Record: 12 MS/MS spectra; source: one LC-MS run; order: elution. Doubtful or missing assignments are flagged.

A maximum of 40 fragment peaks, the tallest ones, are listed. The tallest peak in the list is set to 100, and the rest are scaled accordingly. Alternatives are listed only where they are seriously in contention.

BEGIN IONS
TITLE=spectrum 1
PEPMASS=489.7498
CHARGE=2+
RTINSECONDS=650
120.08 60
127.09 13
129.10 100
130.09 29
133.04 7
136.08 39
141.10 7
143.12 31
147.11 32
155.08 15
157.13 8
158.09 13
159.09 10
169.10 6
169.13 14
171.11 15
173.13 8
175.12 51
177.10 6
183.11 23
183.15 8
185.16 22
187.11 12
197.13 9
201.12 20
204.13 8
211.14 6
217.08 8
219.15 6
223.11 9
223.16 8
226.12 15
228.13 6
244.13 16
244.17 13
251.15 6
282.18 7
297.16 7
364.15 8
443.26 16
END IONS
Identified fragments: {"y1 +K": 147.11, "y4 +PQA": 443.26, "b2 +VA": 171.11, "b3 +G": 228.13, "y1-H2O": 129.10, "y1-NH3": 130.09, "y2-NH3": 201.12, "a2": 143.12, "internal PQA": 297.16, "immonium F": 120.08, "immonium C(cam)": 133.04}
Top hit: VAGFC[Carbamidomethyl]PQAK isolated at M+1, highly likely
Matched intensity: 46%

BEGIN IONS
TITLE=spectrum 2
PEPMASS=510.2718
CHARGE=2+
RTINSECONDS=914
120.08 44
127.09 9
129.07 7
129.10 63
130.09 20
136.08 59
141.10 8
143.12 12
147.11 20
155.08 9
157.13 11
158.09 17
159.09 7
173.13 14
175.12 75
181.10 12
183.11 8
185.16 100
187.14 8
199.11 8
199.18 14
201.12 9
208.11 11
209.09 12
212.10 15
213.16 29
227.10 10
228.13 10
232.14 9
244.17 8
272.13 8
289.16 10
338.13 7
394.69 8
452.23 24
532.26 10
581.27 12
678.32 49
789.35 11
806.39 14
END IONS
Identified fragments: {"y1 +R": 175.12, "y2 +N": 289.16, "y3 +Y": 452.23, "y4 +E": 581.27, "y5 +P": 678.32, "b2 +IV": 213.16, "y1-NH3": 158.09, "y2-NH3": 272.13, "y6-NH3": 789.35, "y6-H2O++": 394.69, "a2": 185.16, "internal PE-CO": 199.11, "internal PE-H2O": 209.09, "internal PE": 227.10, "internal VQ": 228.13, "immonium Y": 136.08}
Top hit: IVQPEYNR isolated at M+1, almost certain
Matched intensity: 56%

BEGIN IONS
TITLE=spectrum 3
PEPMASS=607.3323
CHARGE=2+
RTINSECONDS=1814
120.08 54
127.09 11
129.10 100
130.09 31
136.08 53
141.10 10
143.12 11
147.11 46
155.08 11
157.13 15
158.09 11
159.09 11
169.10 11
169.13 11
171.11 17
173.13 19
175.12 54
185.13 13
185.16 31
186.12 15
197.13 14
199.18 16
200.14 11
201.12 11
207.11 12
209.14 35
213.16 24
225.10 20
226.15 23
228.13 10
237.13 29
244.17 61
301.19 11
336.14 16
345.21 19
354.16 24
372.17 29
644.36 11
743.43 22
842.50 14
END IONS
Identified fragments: {"y1 +K": 147.11, "y2 +P": 244.17, "y3 +T": 345.21, "y6 +ALD": 644.36, "y7 +V": 743.43, "y8 +V": 842.50, "b3 +FSH": 372.17, "y1-H2O": 129.10, "y1-NH3": 130.09, "y2-H2O": 226.15, "b3-H2O": 354.16, "a2": 207.11, "immonium F": 120.08}
Top hit: FSHVVALDTPK, more likely than not

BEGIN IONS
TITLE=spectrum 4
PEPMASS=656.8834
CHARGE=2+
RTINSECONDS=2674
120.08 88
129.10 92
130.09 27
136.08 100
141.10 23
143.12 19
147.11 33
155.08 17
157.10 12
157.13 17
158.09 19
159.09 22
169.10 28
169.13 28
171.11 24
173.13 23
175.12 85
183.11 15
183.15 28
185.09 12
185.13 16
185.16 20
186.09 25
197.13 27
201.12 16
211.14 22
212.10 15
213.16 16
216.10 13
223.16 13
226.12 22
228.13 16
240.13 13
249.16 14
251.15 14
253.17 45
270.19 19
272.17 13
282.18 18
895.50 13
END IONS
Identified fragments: {"y1 +R": 175.12, "y9": 895.50, "b2 +IR": 270.19, "y1-NH3": 158.09, "b2-NH3": 253.17, "immonium F": 120.08}
Top hit: IRFPSPVPVGSR isolated at M+1, more likely than not

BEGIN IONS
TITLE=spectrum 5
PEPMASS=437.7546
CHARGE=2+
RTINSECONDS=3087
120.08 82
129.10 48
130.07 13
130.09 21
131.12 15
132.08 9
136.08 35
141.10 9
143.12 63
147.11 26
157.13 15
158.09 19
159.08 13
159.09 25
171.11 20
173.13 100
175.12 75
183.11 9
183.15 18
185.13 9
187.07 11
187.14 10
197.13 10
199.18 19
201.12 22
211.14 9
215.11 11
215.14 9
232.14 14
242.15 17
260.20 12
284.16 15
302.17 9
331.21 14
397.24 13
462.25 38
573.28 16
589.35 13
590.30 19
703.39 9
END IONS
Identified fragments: {"y1 +R": 175.12, "y2 +G": 232.14, "y3 +V": 331.21, "y4 +M": 462.25, "y5 +Q": 590.30, "y6 +L": 703.39, "b2 +GL": 171.11, "y1-NH3": 158.09, "y2-NH3": 215.11, "y5-NH3": 573.28, "a2": 143.12}
Top hit: GLLQMVGR isolated at M+1, almost certain
Matched intensity: 33%

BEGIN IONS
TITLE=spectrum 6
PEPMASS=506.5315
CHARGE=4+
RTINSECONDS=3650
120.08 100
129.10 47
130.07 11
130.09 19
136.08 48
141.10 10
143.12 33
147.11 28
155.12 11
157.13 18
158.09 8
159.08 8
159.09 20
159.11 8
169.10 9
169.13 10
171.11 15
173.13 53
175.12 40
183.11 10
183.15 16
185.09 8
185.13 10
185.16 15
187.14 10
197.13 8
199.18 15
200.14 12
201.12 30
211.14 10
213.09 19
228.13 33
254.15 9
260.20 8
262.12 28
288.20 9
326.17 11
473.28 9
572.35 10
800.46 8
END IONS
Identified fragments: {"y1 +K": 147.11, "y2 +I": 260.20, "b2 +VA": 171.11, "y1-H2O": 129.10, "y1-NH3": 130.09, "a2": 143.12, "immonium W": 159.09}
Top hit: VASIVSSHDKPEWVINIK isolated at M+1, about even

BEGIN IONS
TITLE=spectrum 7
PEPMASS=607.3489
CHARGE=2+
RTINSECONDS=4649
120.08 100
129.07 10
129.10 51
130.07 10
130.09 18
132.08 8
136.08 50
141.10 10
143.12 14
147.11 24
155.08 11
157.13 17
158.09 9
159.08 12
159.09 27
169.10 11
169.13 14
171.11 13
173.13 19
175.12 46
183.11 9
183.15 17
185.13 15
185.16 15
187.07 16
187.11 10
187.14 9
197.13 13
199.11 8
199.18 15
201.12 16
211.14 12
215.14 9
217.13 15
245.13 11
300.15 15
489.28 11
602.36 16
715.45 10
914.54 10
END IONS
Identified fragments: {"y1 +R": 175.12, "y4 +LNS": 489.28, "y5 +L": 602.36, "y6 +I": 715.45, "y8 +AQ": 914.54, "b2 +DA": 187.07, "b3 +I": 300.15, "y1-NH3": 158.09, "a2": 159.08}
Top hit: DAIAQILLNSR, more likely than not

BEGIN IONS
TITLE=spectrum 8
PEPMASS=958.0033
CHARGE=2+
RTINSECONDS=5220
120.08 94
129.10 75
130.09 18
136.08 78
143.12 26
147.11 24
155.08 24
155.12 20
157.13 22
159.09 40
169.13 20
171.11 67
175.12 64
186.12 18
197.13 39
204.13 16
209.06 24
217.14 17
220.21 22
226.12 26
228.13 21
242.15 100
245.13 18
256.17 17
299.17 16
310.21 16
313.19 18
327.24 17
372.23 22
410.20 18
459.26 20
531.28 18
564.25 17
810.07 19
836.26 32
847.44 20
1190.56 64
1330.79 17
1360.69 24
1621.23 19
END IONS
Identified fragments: {"y1 +R": 175.12, "y4 +AVN": 459.26, "y8": 847.44, "y11 +PMD": 1190.56, "b2 +VA": 171.11, "b3 +A": 242.15, "a2": 143.12, "internal AAI": 256.17, "internal AIQ": 313.19}
Top hit: VAAIQAGLPMDSVAMAVNR isolated at M+1, highly likely
Matched intensity: 32%

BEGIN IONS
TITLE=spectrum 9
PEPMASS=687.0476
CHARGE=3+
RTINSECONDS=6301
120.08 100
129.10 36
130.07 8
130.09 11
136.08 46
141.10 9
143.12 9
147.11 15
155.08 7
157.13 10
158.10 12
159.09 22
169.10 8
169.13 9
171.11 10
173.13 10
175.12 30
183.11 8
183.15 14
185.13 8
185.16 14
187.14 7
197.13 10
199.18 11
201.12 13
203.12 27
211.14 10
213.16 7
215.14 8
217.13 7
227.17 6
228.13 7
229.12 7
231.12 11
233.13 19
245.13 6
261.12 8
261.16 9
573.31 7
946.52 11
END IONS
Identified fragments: {"y1 +R": 175.12, "y5": 573.31, "y8 +PYL": 946.52, "immonium F": 120.08, "immonium Y": 136.08}
Top hit: AGFIVNHLLFPYLNNAVR isolated at M+1, less likely; or GGVGKTTVTLGLAATAAMRGAR, less likely
Another sequence also explains some of the peaks.

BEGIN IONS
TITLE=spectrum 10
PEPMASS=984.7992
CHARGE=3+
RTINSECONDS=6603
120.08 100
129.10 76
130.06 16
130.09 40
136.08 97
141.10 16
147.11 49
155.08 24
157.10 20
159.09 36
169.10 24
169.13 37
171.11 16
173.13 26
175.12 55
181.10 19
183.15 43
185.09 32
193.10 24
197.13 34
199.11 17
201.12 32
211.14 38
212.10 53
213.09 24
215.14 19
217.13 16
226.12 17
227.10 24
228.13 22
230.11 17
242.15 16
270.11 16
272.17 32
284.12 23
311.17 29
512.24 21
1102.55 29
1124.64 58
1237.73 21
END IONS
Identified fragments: no assignments
Top hit: not identified

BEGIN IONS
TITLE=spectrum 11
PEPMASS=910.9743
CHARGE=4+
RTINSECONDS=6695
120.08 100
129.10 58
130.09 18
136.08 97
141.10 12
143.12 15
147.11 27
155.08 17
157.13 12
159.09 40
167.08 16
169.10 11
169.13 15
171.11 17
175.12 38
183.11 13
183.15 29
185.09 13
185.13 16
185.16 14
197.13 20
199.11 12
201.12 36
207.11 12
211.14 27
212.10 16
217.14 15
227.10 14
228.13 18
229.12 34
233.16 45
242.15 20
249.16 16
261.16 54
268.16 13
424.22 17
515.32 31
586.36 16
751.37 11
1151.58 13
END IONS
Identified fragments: {"y1 +K": 147.11, "y5": 515.32, "y6 +A": 586.36, "b2 +VE": 229.12, "y1-H2O": 129.10, "y1-NH3": 130.09, "y5-H2O++": 249.16, "a2": 201.12, "internal GAV": 228.13, "internal LGA": 242.15, "immonium Y": 136.08}
Top hit: VEVYANSTLYKDKEEMEALQLGAVQMLAPSLAK isolated at M+1, about even

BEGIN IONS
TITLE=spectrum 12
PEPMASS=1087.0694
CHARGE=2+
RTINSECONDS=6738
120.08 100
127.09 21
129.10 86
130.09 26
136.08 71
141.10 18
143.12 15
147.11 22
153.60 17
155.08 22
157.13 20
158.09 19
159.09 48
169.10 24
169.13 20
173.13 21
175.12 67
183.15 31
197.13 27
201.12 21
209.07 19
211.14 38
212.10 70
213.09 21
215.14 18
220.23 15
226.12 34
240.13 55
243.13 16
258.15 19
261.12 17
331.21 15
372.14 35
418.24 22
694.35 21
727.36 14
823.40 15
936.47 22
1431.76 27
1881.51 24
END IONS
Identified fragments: {"y1 +R": 175.12, "y3 +GV": 331.21, "y4 +S": 418.24, "y6 +FE": 694.35, "y7 +E": 823.40, "y8 +L": 936.47, "b2 +IS": 201.12, "b3 +G": 258.15, "y1-NH3": 158.09, "b3-H2O": 240.13, "a2": 173.13, "internal PNC[Carbamidomethyl]": 372.14, "immonium F": 120.08}
Top hit: ISGLPNC[Carbamidomethyl]PVNALLEFESGVR isolated at M+1, about even; or ISGLPNC[Carbamidomethyl]PVN[Deamidated]ALLEFESGVR, less likely
A deamidated peptide is hard to tell from a heavier isotope of the unmodified one.

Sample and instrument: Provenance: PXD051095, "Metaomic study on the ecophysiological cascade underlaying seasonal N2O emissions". Long-term metaproteomics, resolved with metagenomes, was combined with ex situ kinetic tests to study the ecophysiology of a nitrous oxide (N2O)-emitting wastewater treatment plant community across seasons. The aim was to find the environmental and operational triggers of nitrification imbalance that lead to N2O emissions. Runs are activated sludge biomass samples collected over time. The sample: organism: wastewater treatment plant microbial community; extract: total protein, tryptic peptides. Protein cleavage by trypsin. Peptides were fragmented with HCD and the spectra were recorded on Q Exactive Plus.